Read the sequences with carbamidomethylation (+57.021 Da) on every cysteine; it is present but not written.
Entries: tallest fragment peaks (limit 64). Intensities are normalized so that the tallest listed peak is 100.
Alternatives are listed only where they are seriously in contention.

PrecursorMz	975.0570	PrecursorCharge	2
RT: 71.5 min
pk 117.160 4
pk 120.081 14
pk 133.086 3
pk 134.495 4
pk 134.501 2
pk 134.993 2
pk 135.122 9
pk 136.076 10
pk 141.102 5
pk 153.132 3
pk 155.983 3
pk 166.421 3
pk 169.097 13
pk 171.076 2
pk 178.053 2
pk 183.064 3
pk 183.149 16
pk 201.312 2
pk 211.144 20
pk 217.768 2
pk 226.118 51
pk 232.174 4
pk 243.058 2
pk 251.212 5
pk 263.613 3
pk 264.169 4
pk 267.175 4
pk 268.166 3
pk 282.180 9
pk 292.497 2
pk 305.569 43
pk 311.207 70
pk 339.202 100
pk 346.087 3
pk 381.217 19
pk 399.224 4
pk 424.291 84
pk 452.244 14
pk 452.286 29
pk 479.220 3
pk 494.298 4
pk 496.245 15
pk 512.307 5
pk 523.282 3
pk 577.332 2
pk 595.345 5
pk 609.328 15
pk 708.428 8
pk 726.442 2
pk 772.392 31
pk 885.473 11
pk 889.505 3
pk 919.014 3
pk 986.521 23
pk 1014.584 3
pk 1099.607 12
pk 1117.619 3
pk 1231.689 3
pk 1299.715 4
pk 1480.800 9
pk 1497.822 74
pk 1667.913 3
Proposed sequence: LPAGLPTSLLTLYLDNNK(+6.02), 0.99
Formula: C83[13C]6H147N21O27
Precursor error: +0.9 ppm
Share of listed intensity explained: 80%
Bonds covered: 14 of 17
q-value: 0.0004
Organism: Mus musculus
Interpreted peaks:
135.122  y(1)-H2O
136.076  immonium Y
141.102  internal PA-CO
153.132  y(1)
169.097  internal PA
183.149  a(2)
211.144  b(2)
226.118  internal PAG
264.169  b(3)-H2O
267.175  y(2)
268.166  internal GLP
282.180  b(3)
311.207  a(4)
339.202  b(4)
381.217  y(3)
399.224  internal LPTS
424.291  a(5)
452.286  b(5)
479.220  y(4)-NH3
496.245  y(4)
512.307  internal PTSLL
609.328  y(5)
772.392  y(6)
885.473  y(7)
986.521  y(8)
1099.607  y(9)
1299.715  y(11)
1480.800  y(13)-NH3
1497.822  y(13)
1667.913  y(15)

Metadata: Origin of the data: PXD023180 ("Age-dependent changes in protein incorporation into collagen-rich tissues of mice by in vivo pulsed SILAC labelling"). The sample was obtained from Mus musculus. Recorded for this sample: treatment: pulsed SILAC heavy lysine diet. Enzyme used for proteolysis: trypsin. Ions fragmented via HCD.